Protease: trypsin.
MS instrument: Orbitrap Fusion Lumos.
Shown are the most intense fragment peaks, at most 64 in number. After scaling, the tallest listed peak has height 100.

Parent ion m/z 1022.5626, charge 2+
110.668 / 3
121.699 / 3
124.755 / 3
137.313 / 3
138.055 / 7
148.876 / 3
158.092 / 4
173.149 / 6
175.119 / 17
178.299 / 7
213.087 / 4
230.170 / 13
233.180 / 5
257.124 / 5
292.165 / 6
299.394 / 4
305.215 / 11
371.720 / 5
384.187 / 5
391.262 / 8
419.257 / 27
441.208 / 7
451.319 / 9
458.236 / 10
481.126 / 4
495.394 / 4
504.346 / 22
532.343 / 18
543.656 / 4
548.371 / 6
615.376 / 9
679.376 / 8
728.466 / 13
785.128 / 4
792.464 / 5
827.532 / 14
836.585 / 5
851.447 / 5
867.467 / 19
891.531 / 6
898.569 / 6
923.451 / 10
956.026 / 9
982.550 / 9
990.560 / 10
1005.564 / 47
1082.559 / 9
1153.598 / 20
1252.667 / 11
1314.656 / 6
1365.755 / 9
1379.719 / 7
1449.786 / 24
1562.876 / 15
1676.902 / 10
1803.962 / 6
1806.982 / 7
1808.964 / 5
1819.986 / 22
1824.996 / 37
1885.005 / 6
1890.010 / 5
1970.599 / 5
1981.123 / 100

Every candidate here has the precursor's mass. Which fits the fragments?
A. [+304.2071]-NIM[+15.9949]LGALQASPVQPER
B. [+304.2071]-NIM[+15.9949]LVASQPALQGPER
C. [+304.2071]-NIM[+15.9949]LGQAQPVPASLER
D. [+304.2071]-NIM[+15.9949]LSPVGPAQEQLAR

Candidate B. Matches among the b and y ions: 7 for A, 12 for B, 7 for C and 7 for D.

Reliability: almost certain, 99%
Annotation: {"419.26": "b1", "504.35": "a2", "1153.60": "y11", "867.47": "y8", "532.34": "b2", "175.12": "y1", "827.53": "b5-CH4SO", "728.47": "b4-CH4SO", "305.22": "cleaved tag", "1252.67": "y12", "990.56": "parent-CH4SO++", "458.24": "y4", "1082.56": "y10", "1365.76": "y13", "615.38": "b3-CH4SO", "679.38": "b3", "391.26": "a1", "441.21": "y4-NH3", "891.53": "b5", "898.57": "b6-CH4SO", "384.19": "y3-NH3", "792.46": "b4", "158.09": "y1-NH3"}